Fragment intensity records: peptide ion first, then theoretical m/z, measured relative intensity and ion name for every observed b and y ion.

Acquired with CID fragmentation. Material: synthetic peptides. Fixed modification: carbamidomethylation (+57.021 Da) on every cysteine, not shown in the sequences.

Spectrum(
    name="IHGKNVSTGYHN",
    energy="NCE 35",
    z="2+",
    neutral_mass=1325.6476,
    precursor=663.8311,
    m_z=[251.150, 270.120, 308.172, 325.193, 389.180, 419.233, 433.183, 436.267, 446.201, 490.204, 510.249, 529.275, 538.760, 550.310, 591.252, 597.804, 607.289, 649.378, 678.284, 736.410, 777.353, 837.458, 891.396, 894.479, 1019.490, 1057.542, 1076.512, 1194.601, 1213.571],
    intensity=[353, 92, 63, 9, 2, 10, 34, 52, 4, 80, 11, 18, 87, 78, 99, 1000, 884, 189, 186, 57, 93, 73, 229, 45, 74, 210, 868, 12, 4],
    ion=["b2", "y2", "b3", "b6++", "y7++", "b8++", "y3", "b4", "y8++", "y4", "y9++", "b10++", "y10++", "b5", "y5", "b11++", "y11++", "b6", "y6", "b7", "y7", "b8", "y8", "b9", "y9", "b10", "y10", "b11", "y11"]
)

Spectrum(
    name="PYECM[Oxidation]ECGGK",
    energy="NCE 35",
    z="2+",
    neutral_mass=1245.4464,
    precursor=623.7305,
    m_z=[204.134, 261.123, 261.156, 349.136, 390.166, 421.186, 429.151, 493.672, 550.197, 550.229, 575.204, 697.232, 697.264, 826.275, 857.295, 986.305, 986.338, 1043.327, 1100.348, 1149.401],
    intensity=[14, 329, 329, 1, 188, 200, 22, 13, 145, 145, 204, 128, 128, 135, 496, 1000, 1000, 38, 37, 218],
    ion=["y2", "b2", "y3", "y6++", "b3", "y4", "y7++", "y8++", "b4", "y5", "y9++", "b5", "y6", "b6", "y7", "b7", "y8", "b8", "b9", "y9"]
)

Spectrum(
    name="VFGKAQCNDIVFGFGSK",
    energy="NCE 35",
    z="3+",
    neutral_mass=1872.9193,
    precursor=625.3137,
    m_z=[234.145, 247.144, 248.132, 252.152, 291.166, 304.166, 316.182, 321.666, 371.200, 396.197, 427.742, 432.261, 438.235, 453.219, 485.256, 495.256, 503.298, 510.732, 542.277, 567.274, 616.808, 631.356, 642.325, 686.322, 718.853, 721.840, 741.393, 791.387, 792.387, 814.398, 820.898, 854.477, 864.414, 887.933, 905.430, 969.504, 1020.457, 1083.547, 1133.541, 1232.609, 1243.578, 1371.636, 1379.678, 1436.699],
    intensity=[4, 82, 9, 1, 27, 6, 5, 9, 35, 14, 11, 31, 29, 20, 5, 144, 30, 280, 14, 374, 122, 30, 369, 11, 15, 21, 587, 14, 23, 1000, 8, 102, 12, 231, 5, 36, 51, 9, 23, 1, 1, 1, 1, 1],
    ion=["y2", "b2", "y5++", "b5++", "y3", "b3", "b6++", "y6++", "y7++", "b7++", "y8++", "b4", "y4", "b8++", "y9++", "y5", "b5", "b9++", "y10++", "b10++", "b11++", "b6", "y6", "y12++", "b13++", "y13++", "y7", "b7", "b14++", "y15++", "b15++", "y8", "b16++", "y16++", "b8", "y9", "b9", "y10", "b10", "b11", "y11", "y12", "b12", "b13"]
)

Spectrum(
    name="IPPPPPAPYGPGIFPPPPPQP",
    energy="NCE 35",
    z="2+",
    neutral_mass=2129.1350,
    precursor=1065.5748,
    m_z=[341.182, 405.250, 438.235, 502.302, 535.287, 599.355, 632.340, 670.392, 729.393, 767.445, 876.461, 930.508, 987.530, 1046.567, 1141.604, 1143.620, 1200.641, 1254.688, 1401.757, 1460.757, 1498.809, 1595.862, 1692.915, 1789.968],
    intensity=[7, 3, 37, 1, 120, 1, 50, 13, 571, 1, 124, 15, 23, 7, 2, 15, 9, 147, 1000, 33, 60, 24, 19, 4],
    ion=["y3", "b4", "y4", "b5", "y5", "b6", "y6", "b7", "y7", "b8", "y8", "b9", "b10", "y10", "b12", "y11", "y12", "b13", "b14", "y14", "b15", "b16", "b17", "b18"]
)

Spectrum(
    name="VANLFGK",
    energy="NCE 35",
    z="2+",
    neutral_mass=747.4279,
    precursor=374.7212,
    m_z=[147.113, 171.113, 204.134, 285.156, 289.668, 325.187, 351.203, 398.240, 464.287, 545.308, 578.330, 602.330, 649.367],
    intensity=[20, 276, 46, 55, 17, 6, 161, 47, 83, 11, 1000, 9, 230],
    ion=["y1", "b2", "y2", "b3", "y5++", "y6++", "y3", "b4", "y4", "b5", "y5", "b6", "y6"]
)

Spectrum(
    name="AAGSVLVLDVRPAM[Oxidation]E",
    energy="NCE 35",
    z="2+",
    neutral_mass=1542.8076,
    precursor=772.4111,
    m_z=[287.135, 295.096, 366.133, 386.203, 417.195, 463.186, 499.287, 523.271, 541.322, 579.813, 589.848, 598.356, 619.287, 625.367, 629.347, 672.863, 698.884, 701.374, 711.440, 718.355, 736.893, 826.467, 833.382, 925.535, 946.466, 1045.535, 1081.636, 1158.619, 1178.689, 1249.726, 1257.687, 1344.719, 1396.762, 1401.741],
    intensity=[4, 48, 12, 23, 1, 612, 59, 14, 5, 4, 2, 149, 489, 4, 3, 1, 63, 8, 158, 233, 3, 124, 486, 226, 491, 246, 1000, 200, 3, 18, 21, 1, 1, 1],
    ion=["b4", "y2", "y3", "b5", "y7++", "y4", "b6", "y9++", "b11++", "y10++", "b12++", "b7", "y5", "b13++", "y11++", "y12++", "b14++", "y13++", "b8", "y6", "y14++", "b9", "y7", "b10", "y8", "y9", "b11", "y10", "b12", "b13", "y11", "y12", "b14", "y13"]
)

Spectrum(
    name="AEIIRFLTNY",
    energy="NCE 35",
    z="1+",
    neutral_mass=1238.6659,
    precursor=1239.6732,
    m_z=[397.172, 427.255, 510.256, 583.356, 657.324, 730.425, 813.425, 843.509, 926.509, 944.556, 1039.594, 1058.599, 1168.636],
    intensity=[7, 20, 7, 193, 24, 54, 64, 48, 97, 58, 1000, 490, 17],
    ion=["y3", "b4", "y4", "b5", "y5", "b6", "y6", "b7", "y7", "b8", "y8", "b9", "y9"]
)

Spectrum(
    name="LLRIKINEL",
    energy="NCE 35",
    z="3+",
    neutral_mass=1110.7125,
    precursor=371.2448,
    m_z=[132.102, 192.142, 227.175, 248.684, 261.145, 308.687, 312.731, 365.229, 369.273, 383.277, 426.295, 443.279, 488.271, 490.816, 496.361, 499.821, 616.366, 624.456, 729.451, 737.540, 851.583],
    intensity=[71, 1, 15, 1, 4, 1, 18, 160, 1, 22, 25, 25, 3, 1000, 16, 55, 1, 2, 1, 5, 3],
    ion=["y1", "b3++", "b2", "b4++", "y2", "y5++", "b5++", "y6++", "b6++", "b3", "b7++", "y7++", "y4", "b8++", "b4", "y8++", "y5", "b5", "y6", "b6", "b7"]
)

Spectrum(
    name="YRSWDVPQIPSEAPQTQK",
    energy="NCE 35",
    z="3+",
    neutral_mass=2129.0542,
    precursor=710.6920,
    m_z=[204.106, 275.171, 297.145, 301.169, 320.172, 354.659, 376.219, 401.209, 404.193, 407.204, 493.251, 504.278, 516.749, 549.793, 573.291, 593.283, 601.330, 613.822, 621.817, 662.349, 665.333, 672.367, 729.854, 765.373, 801.410, 807.378, 862.436, 877.928, 888.442, 904.431, 905.952, 928.452, 984.003, 985.495, 992.482, 1032.490, 1098.579, 1145.574, 1226.638, 1323.690, 1529.738],
    intensity=[1, 12, 7, 29, 7, 13, 28, 8, 15, 5, 766, 12, 154, 94, 1000, 26, 199, 32, 45, 255, 66, 115, 60, 208, 47, 280, 6, 18, 51, 14, 16, 19, 17, 767, 78, 123, 38, 385, 8, 1, 6],
    ion=["b3++", "y2", "b4++", "y5++", "b2", "b5++", "y3", "y7++", "b6++", "b3", "y9++", "y4", "b8++", "y10++", "b9++", "b4", "y5", "y11++", "b10++", "y12++", "b11++", "y6", "b12++", "b13++", "y7", "b6", "y15++", "b15++", "y8", "b7", "y16++", "b16++", "y17++", "y9", "b17++", "b8", "y10", "b9", "y11", "y12", "b13"]
)

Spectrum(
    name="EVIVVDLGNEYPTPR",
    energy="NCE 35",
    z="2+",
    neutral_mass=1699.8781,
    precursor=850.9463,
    m_z=[272.172, 342.202, 373.219, 438.714, 441.271, 467.225, 470.272, 523.767, 540.339, 581.280, 630.815, 633.336, 655.366, 680.349, 736.891, 762.378, 768.450, 786.425, 825.472, 876.421, 933.442, 939.515, 1046.526, 1068.557, 1161.553, 1231.620, 1260.622, 1328.673, 1359.690, 1429.721, 1472.774, 1526.774],
    intensity=[77, 88, 40, 1, 121, 4, 1000, 12, 116, 2, 24, 687, 107, 49, 126, 116, 245, 24, 160, 253, 565, 58, 145, 471, 465, 816, 260, 37, 100, 102, 13, 5],
    ion=["y2", "b3", "y3", "y7++", "b4", "y8++", "y4", "y9++", "b5", "y10++", "y11++", "y5", "b6", "y12++", "y13++", "y6", "b7", "y14++", "b8", "y7", "y8", "b9", "y9", "b10", "y10", "b11", "y11", "b12", "y12", "b13", "y13", "b14"]
)

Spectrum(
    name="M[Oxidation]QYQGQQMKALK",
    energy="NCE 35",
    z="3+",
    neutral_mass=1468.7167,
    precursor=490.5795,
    m_z=[147.113, 166.121, 230.168, 260.197, 276.101, 295.688, 331.234, 359.718, 423.747, 439.165, 452.258, 459.329, 516.287, 567.223, 590.369, 597.819, 605.771, 624.245, 661.848, 662.313, 718.428, 752.303, 846.487, 880.362, 903.508, 1011.402, 1031.567, 1194.630, 1210.534],
    intensity=[43, 4, 13, 18, 99, 13, 34, 44, 20, 92, 317, 262, 197, 65, 48, 1000, 112, 26, 111, 124, 65, 12, 2, 4, 16, 2, 1, 2, 1],
    ion=["y1", "y3++", "y4++", "y2", "b2", "y5++", "y3", "y6++", "y7++", "b3", "y8++", "y4", "y9++", "b4", "y5", "y10++", "b10++", "b5", "y11++", "b11++", "y6", "b6", "y7", "b7", "y8", "b8", "y9", "y10", "b10"]
)

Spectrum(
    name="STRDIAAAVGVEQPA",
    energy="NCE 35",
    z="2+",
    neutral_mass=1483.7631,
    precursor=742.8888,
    m_z=[315.166, 345.188, 358.190, 443.243, 444.209, 460.215, 471.754, 521.288, 543.277, 573.299, 585.809, 600.299, 644.336, 648.849, 649.839, 698.365, 699.367, 699.373, 715.373, 770.404, 786.410, 841.441, 885.479, 912.479, 942.500, 1025.563, 1041.569, 1140.589, 1170.611, 1296.691, 1298.670],
    intensity=[38, 9, 6, 23, 80, 22, 69, 78, 42, 127, 93, 430, 149, 88, 186, 315, 306, 306, 296, 154, 355, 80, 1000, 56, 111, 12, 419, 12, 186, 6, 831],
    ion=["y3", "b3", "b7++", "b9++", "y4", "b4", "b10++", "b11++", "y5", "b5", "b12++", "y6", "b6", "y13++", "b13++", "b14++", "y7", "y14++", "b7", "y8", "b8", "y9", "b9", "y10", "b10", "y11", "b11", "y12", "b12", "y13", "b13"]
)

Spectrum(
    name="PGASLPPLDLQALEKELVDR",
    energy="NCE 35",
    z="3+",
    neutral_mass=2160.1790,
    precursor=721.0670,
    m_z=[226.119, 290.146, 313.151, 316.174, 380.222, 389.214, 426.235, 444.743, 501.285, 502.298, 523.287, 600.833, 620.340, 631.341, 657.375, 759.436, 765.930, 771.430, 830.451, 848.451, 868.483, 888.479, 925.025, 936.527, 961.535, 968.541, 994.041, 1001.563, 1004.060, 1072.600, 1089.594, 1160.631, 1200.658, 1273.715, 1313.742, 1402.758, 1428.769],
    intensity=[13, 5, 22, 2, 20, 5, 82, 9, 6, 12, 5, 19, 12, 9, 59, 14, 6, 19, 25, 14, 1000, 131, 77, 12, 13, 96, 52, 6, 51, 4, 1, 2, 2, 9, 5, 5, 1],
    ion=["b3", "y2", "b4", "y5++", "y6++", "y3", "b5", "y7++", "y8++", "y4", "b6", "y10++", "b7", "y5", "y11++", "y6", "b15++", "y13++", "b16++", "b9", "y15++", "y7", "y16++", "b18++", "b10", "y17++", "b19++", "y8", "y18++", "y9", "b11", "b12", "y10", "b13", "y11", "b14", "y12"]
)